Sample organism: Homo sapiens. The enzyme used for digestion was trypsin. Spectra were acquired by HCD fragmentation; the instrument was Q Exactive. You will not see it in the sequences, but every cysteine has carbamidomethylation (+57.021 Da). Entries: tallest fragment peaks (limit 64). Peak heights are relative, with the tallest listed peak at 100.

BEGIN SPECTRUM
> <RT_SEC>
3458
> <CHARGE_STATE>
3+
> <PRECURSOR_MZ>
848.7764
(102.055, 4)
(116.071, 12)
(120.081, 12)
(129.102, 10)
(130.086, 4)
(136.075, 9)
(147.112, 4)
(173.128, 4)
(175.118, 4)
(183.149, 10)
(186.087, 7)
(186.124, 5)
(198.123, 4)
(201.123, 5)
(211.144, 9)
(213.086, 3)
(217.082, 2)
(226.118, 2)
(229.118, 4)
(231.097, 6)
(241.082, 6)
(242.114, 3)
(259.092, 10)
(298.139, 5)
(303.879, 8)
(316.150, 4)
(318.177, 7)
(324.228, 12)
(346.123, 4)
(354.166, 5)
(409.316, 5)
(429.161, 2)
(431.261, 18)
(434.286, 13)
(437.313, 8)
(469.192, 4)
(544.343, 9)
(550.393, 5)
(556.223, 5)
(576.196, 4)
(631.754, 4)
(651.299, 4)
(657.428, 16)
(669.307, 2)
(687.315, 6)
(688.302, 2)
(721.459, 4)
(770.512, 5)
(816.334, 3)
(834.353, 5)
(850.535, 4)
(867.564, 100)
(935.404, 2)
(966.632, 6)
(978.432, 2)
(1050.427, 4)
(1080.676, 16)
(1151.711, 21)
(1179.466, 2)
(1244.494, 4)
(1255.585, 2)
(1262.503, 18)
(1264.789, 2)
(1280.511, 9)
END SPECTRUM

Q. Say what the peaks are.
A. a1 102.055, y1-H2O 129.102, y1-NH3 130.086, y1 147.112, int SL-CO 173.128, int PI-CO 183.149, int AN 186.087, int SL 201.123, int PI 211.144, int TD 217.082, int LD 229.118, a2 231.097, b2-H2O 241.082, b2 259.092, int LDS-H2O 298.139, int LDS 316.150, y3 318.177, int PIL 324.228, int TDE 346.123, b3-H2O 354.166, y4 431.261, y8²⁺ 434.286, int PILI 437.313, b4-H2O 469.192, y5 544.343, int PILIL 550.393, b5-H2O 556.223, y6 657.428, b6-H2O 669.307, b6 687.315, y7 770.512, b7 834.353, y8-NH3 850.535, y8 867.564, b8 935.404, y9 966.632, b9 1050.427, y10 1080.676, y11 1151.711, b10 1179.466, b11-H2O 1262.503, y12 1264.789, b11 1280.511

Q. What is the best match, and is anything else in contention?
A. EELDSLM(+15.99)TDETIANVPILILGNK - 99%

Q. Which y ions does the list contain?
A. y1, y3, y4, y5, y6, y7, y8, y9, y10, y11 and y12.